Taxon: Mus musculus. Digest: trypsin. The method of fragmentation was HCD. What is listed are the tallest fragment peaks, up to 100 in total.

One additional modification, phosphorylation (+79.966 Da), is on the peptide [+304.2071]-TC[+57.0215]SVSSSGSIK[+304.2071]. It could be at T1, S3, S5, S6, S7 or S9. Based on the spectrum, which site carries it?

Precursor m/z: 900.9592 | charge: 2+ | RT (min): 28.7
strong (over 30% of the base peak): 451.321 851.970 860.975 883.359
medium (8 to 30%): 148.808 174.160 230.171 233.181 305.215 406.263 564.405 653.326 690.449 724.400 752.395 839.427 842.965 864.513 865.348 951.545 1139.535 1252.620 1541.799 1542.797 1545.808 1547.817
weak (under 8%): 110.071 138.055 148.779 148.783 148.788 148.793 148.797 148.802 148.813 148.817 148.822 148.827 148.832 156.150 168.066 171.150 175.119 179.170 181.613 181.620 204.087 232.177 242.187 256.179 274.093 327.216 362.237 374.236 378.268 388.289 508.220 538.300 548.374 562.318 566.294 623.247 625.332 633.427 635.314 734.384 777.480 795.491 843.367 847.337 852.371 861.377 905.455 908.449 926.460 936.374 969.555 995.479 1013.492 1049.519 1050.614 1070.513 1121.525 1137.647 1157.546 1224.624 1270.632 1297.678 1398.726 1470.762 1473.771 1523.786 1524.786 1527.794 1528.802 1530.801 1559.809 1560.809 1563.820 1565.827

[+304.2071]-TC[+57.0215]SVSSSGS[+79.9663]IK[+304.2071], with S9 as the site. When tested against b7 at 1013.492 and b8 at 1070.513, the placement at S9 holds and the placement at S7 does not. The modification must be on S9, not on S6, to fit b6 at 926.460, b7 at 1013.492 and b8 at 1070.513. The modification must be on S9, not on S5, to fit b5 at 839.427, b6 at 926.460 and b7 at 1013.492.

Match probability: 99%
Ions assigned: 305.22 = tag ion | 378.27 = a1 | 406.26 = b1 | 451.32 = y1 | 538.30 = a2 | 564.41 = y2 | 566.29 = b2 | 625.33 = a3 | 633.43 = y3-H3PO4 | 635.31 = b3-H2O | 653.33 = b3 | 690.45 = y4-H3PO4 | 724.40 = a4 | 734.38 = b4-H2O | 752.40 = b4 | 777.48 = y5-H3PO4 | 839.43 = b5 | 851.97 = precursor-H3PO4++ | 864.51 = y6-H3PO4 | 908.45 = b6-H2O | 926.46 = b6 | 951.55 = y7-H3PO4 | 995.48 = b7-H2O | 1013.49 = b7 | 1049.52 = y7 | 1050.61 = y8-H3PO4 | 1070.51 = b8 | 1137.65 = y9-H3PO4 | 1139.54 = b9-H3PO4 | 1252.62 = b10-H3PO4 | 1297.68 = y10-H3PO4